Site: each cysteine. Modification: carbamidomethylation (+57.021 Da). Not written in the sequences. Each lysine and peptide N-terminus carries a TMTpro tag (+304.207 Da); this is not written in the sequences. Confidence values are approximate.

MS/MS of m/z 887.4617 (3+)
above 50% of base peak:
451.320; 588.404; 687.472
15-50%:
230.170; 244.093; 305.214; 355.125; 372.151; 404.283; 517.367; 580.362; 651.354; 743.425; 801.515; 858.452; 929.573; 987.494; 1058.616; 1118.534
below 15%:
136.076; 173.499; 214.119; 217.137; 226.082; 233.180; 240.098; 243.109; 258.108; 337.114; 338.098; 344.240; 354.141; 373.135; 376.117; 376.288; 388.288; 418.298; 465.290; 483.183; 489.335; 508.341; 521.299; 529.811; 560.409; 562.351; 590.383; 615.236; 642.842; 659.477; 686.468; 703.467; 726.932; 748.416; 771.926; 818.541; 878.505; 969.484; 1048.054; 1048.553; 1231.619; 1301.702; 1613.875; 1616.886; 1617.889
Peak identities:
ion	m/z
y1	451.320
y2	580.362
y3	743.425
y4	858.452
y5	987.494
y6	1118.534
y7	1231.619
b1	404.283
b2	517.367
b3	588.404
b4	687.472
b5	801.515
b6	929.573
b7	1058.616
b9	1301.702
y2-H2O	562.351
y5-H2O	969.484
a1	376.288
a3	560.409
a4	659.477
int. VN	214.119
int. EN-H2O	226.082
int. QE-H2O	240.098
int. NQ	243.109
int. EN	244.093
int. QE	258.108
int. NQE-H2O	354.141
int. ENE-H2O	355.125
int. NQE	372.151
int. ENE	373.135
int. MED	376.117
immonium Y	136.076
cleaved tag	305.214
Best candidate: VLAVNQENEQLMEDYEK (prob. 99%)
Formula: C103[13C]14H188N24[15N]4O39S
Cleavages seen: 15 of 16
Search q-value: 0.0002
Precursor neutral mass: 2659.363 Da
Stretches of unproven order: N8-E9

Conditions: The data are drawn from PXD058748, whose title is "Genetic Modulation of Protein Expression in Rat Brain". The sample was obtained from Rattus norvegicus. Sample conditions: material: whole brain. The protein sample was treated with trypsin for digestion. Acquired on Orbitrap Fusion with HCD.